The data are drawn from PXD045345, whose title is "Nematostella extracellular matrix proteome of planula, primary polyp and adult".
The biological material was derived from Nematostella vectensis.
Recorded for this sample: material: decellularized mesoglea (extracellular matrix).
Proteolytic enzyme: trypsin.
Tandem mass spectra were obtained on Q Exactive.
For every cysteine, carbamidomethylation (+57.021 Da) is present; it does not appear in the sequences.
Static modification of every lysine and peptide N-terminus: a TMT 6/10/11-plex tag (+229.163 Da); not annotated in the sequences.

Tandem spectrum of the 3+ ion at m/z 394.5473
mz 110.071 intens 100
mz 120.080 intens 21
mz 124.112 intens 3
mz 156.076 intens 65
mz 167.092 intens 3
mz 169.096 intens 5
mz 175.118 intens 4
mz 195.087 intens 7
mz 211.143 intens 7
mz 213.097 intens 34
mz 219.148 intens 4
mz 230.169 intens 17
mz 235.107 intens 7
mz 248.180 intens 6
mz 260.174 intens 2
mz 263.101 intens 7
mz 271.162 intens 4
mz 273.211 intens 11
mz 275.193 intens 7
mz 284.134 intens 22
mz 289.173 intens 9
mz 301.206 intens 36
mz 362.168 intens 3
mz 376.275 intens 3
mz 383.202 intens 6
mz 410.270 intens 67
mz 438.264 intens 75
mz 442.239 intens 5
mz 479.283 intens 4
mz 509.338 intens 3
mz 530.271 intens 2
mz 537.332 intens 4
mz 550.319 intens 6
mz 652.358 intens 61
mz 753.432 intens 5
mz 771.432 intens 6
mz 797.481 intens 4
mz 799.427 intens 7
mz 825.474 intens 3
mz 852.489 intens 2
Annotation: 156.076 y1 +H | 213.097 y2 +G | 284.134 y3 +A | 383.202 y4 +V | 530.271 y5 +F | 301.206 b1 +A | 438.264 b2 +H | 537.332 b3 +V | 652.358 b4 +D | 799.427 b5 +F | 195.087 y2-H2O | 273.211 a1 | 410.270 a2 | 509.338 a3 | 771.432 a5 | 235.107 internal DF-CO | 263.101 internal DF | 362.168 internal VDF | 110.071 immonium H | 120.080 immonium F | 230.169 cleaved tag
Candidates, best first:
* AHVDFVAGH	confident, 99%
Chemical formula: C51[13C]4H81N14[15N]O14; Share of listed intensity explained: 87%; Bond coverage: 8 of 8; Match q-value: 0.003; From protein: Glutathione reductase (NEMVEDRAFT_v1g164144, A7RYC0); Peptide ends: one end was not made by the enzyme; Residues the ladder does not order: none